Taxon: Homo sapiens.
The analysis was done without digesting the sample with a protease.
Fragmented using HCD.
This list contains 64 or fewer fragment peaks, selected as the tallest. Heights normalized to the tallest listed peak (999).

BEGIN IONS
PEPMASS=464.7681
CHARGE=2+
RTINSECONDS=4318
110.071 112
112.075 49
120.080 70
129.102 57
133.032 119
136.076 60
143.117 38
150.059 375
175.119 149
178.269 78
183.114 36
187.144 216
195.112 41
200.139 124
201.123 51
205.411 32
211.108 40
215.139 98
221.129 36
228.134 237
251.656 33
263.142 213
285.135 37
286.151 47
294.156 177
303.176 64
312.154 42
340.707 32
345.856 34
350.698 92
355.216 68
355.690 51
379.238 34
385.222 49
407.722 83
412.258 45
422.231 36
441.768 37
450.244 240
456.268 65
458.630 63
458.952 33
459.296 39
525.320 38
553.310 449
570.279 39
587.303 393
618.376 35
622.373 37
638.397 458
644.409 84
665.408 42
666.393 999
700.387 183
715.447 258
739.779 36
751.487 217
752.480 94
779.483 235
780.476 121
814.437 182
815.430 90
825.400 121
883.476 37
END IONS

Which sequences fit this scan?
{"ERVPAILM": "very likely, 95%"}

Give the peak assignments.
- 666.39: b6
- 638.40: a6
- 553.31: b5
- 150.06: y1
- 779.48: b7
- 751.49: a7
- 263.14: y2
- 385.22: b3
- 286.15: b2